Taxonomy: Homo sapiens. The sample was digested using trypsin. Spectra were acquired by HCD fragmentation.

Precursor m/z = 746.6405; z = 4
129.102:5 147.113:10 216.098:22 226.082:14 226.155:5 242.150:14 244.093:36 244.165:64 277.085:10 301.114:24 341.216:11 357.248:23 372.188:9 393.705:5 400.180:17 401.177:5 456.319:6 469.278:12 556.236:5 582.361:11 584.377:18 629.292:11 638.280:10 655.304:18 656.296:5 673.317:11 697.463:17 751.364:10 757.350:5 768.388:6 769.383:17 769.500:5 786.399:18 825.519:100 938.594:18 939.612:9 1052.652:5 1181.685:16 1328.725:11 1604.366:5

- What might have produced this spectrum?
  NEGVSSVLLGASNADQLM[+15.9949]ENIGAIQVLPK
Match confidence: high

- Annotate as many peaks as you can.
  129.102 y1-H2O; 147.113 y1; 216.098 a2; 226.082 b2-H2O; 226.155 y2-H2O; 242.150 internal QL; 244.093 b2; 244.165 y2; 277.085 internal M[+15.9949]E; 301.114 b3; 341.216 internal IQV; 357.248 y3; 372.188 a4; 400.180 b4; 456.319 y4; 556.236 b6-H2O; 584.377 y5; 655.304 b7-H2O; 656.296 b7-NH3; 673.317 b7; 697.463 y6; 768.388 b8-H2O; 786.399 b8; 825.519 y8; 938.594 y9; 1052.652 y10; 1181.685 y11; 1328.725 y12

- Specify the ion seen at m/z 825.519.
  The annotation at m/z 825.519 is y8, which stands for the last 8 residues (GAIQVLPK), charge 1+.

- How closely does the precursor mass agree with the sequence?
  A theoretical m/z of 746.6406 puts the error at -0.1 ppm.